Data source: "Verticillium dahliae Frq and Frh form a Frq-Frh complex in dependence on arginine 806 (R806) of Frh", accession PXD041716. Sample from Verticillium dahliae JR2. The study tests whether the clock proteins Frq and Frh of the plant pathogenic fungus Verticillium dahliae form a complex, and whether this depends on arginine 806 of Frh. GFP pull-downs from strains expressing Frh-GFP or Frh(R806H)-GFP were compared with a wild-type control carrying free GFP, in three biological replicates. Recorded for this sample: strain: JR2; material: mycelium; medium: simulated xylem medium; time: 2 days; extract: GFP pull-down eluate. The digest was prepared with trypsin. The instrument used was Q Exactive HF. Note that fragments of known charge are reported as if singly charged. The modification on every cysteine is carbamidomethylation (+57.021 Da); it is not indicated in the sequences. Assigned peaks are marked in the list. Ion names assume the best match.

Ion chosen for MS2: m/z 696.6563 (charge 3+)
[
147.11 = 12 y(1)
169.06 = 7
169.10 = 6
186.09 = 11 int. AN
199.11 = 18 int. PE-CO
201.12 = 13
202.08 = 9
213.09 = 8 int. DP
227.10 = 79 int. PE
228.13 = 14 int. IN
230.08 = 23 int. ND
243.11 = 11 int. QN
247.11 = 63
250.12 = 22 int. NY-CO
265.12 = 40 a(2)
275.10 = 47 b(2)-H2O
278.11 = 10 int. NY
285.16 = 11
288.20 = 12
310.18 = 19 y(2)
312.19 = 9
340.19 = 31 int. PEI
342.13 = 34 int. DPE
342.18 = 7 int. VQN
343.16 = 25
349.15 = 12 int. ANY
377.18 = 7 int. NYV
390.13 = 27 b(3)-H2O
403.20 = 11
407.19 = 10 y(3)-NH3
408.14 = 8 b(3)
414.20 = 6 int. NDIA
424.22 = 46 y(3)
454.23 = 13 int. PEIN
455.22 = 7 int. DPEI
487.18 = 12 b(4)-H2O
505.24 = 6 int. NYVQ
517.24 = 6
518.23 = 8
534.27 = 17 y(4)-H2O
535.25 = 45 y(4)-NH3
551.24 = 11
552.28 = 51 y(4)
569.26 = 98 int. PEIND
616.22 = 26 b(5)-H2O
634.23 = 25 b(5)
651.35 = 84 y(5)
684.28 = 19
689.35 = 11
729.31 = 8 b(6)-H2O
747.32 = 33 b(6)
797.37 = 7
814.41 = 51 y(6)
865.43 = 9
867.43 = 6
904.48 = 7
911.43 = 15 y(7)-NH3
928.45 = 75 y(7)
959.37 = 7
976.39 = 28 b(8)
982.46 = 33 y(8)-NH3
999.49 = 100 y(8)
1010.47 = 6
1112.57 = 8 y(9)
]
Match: EYDPEINDIANYVQNYK
Confidence: near certain
Elemental formula: C93H134N22O33
Calculated monoisotopic mass: 2086.9484 Da
Precursor error: -0.6 ppm
Bonds covered: 12 of 16
Protein's organism: Verticillium dahliae
Measured neutral mass: 2086.947 Da
Stretches of unproven order: E1-D3, P4-E5, N7-D8